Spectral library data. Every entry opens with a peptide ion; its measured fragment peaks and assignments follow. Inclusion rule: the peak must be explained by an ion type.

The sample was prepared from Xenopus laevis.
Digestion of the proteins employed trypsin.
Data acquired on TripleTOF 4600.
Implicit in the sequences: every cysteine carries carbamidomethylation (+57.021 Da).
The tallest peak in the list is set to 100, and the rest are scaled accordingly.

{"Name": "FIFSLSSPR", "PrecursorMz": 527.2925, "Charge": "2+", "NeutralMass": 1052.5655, "ions": [[233.164, 33, "a2"], [235.108, 3, "internal-FS"], [255.143, 6, "y2-17"], [261.159, 12, "b2"], [272.169, 2, "y2"], [342.179, 1, "y3-17"], [359.205, 4, "y3"], [397.215, 1, "y7^2"], [408.228, 2, "b3"], [446.237, 16, "y4"], [477.248, 2, "b4-18"], [495.265, 1, "b4"], [559.322, 14, "y5"], [628.344, 2, "y6-18"], [646.356, 32, "y6"], [775.416, 7, "y7-18"], [793.427, 100, "y7"], [906.513, 3, "y8"], [1053.580, 2, "prec"]]}
Confidence: confident

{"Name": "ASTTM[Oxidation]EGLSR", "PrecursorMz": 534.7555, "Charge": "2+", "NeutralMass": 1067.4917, "ions": [[242.116, 26, "b3-18"], [432.256, 100, "y4"], [455.724, 34, "y8^2"], [561.304, 60, "y5"], [708.322, 47, "y6"], [809.368, 26, "y7"], [892.429, 59, "y8-18"], [910.435, 26, "y8"]]}
Confidence: confident

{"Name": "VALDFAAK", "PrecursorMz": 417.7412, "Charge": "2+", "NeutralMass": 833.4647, "ions": [[218.152, 11, "y2"], [334.143, 7, "internal-DFA"], [447.225, 6, "internal-ALDF"], [551.287, 26, "y5"], [646.356, 3, "y6-18"], [664.370, 100, "y6"], [735.416, 85, "y7"]]}
Confidence: confident

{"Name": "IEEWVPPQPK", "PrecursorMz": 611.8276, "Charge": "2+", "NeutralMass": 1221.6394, "ions": [[215.140, 15, "a2"], [243.131, 18, "b2"], [316.133, 9, "internal-EW"], [558.254, 12, "b4"], [566.332, 100, "y5"], [665.404, 9, "y6"], [851.480, 6, "y7"], [980.518, 15, "y8"], [1109.573, 6, "y9"]]}
Confidence: confident